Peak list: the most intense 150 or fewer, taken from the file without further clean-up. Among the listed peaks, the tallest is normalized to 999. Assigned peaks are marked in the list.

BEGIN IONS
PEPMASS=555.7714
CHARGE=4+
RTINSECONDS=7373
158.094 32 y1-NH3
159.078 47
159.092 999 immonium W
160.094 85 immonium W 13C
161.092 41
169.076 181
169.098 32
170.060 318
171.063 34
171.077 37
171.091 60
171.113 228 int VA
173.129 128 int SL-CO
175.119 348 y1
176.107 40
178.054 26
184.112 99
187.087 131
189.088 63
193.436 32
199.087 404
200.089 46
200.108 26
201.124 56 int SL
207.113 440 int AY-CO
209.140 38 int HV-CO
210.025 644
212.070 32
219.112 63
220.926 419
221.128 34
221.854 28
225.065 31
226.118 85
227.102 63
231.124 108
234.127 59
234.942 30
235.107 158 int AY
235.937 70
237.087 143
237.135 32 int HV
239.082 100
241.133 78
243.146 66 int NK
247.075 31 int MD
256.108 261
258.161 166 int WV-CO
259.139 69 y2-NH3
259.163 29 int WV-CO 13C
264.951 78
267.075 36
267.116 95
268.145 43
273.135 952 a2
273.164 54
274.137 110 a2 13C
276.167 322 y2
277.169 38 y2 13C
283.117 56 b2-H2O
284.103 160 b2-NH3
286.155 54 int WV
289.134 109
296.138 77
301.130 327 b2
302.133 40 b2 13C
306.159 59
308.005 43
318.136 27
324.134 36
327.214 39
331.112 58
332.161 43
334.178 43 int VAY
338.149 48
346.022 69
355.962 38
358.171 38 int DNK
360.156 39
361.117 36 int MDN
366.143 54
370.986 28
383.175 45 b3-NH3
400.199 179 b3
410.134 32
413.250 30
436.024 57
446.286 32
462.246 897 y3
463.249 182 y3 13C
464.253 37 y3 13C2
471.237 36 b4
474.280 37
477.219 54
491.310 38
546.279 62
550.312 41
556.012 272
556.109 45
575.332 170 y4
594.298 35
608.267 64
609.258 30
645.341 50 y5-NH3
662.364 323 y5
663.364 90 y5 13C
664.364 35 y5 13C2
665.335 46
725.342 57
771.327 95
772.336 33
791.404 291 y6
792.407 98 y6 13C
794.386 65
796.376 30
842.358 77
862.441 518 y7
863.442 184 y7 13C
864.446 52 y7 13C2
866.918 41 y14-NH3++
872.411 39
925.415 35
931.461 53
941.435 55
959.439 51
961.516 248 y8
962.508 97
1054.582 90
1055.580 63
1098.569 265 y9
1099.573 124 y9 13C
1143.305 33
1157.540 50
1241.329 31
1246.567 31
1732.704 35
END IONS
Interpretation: NWVAYMDNKHVAESLWTR - 99%
Chemical formula: C100H146N28O28S | Theoretical neutral mass: 2219.0582 Da | Precursor mass error: -0.8 ppm | Cleavages seen: 12 of 17 | Organism: Leishmania tarentolae | Measured neutral mass: 2219.056 Da | Residues the ladder does not order: N1-W2, Y5-K9

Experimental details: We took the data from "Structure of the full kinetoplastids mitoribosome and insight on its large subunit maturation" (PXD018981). Organisms in this study: Leishmania tarentolae and Trypanosoma cruzi cruzi. Digestion was done with trypsin. Instrument: Q Exactive; fragmentation: HCD.